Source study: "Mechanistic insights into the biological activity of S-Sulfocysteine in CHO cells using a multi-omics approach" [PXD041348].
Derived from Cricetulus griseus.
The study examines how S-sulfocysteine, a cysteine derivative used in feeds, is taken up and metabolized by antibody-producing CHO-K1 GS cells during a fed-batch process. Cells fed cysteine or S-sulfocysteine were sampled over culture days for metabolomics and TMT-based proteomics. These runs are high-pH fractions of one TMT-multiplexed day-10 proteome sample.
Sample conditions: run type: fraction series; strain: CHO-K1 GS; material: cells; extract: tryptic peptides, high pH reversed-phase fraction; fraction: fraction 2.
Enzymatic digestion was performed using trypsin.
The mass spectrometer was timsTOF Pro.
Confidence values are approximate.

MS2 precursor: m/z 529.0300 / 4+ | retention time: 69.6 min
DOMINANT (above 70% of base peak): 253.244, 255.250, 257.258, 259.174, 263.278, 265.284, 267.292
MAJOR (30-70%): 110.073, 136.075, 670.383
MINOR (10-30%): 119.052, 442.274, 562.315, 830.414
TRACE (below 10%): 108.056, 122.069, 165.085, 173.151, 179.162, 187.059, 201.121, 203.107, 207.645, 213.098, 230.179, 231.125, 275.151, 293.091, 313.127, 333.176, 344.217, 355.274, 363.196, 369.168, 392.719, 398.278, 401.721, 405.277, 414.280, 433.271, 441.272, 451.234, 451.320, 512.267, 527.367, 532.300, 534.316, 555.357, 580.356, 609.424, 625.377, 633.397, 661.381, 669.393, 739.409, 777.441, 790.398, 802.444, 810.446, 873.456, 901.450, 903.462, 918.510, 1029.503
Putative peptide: [TMTpro]-HIDC[Carbamidomethyl]AQVYQNEK[TMTpro]
Match probability: 99%
Could also be: none
Mods: a TMTpro tag on the N-terminus, carbamidomethylation on C4 and a TMTpro tag on K12
Calculated mass: 2112.0919 Da
Precursor error: -0.5 ppm
Bonds covered: 8 of 11
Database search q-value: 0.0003
Source protein: aldose reductase (Akr1b1, G3HH30)
Residues: 42-53
Protein's organism: Cricetulus griseus
Residues the ladder does not order: V7-N10
Assigned peaks: 110.073: imm. H, 136.075: imm. Y, 414.280: a1, 442.274: b1, 451.234: b5^2, 451.320: y1, 527.367: a2, 555.357: b2, 580.356: y2, 670.383: b3, 830.414: b4, 873.456: a5, 901.450: b5, 1029.503: b6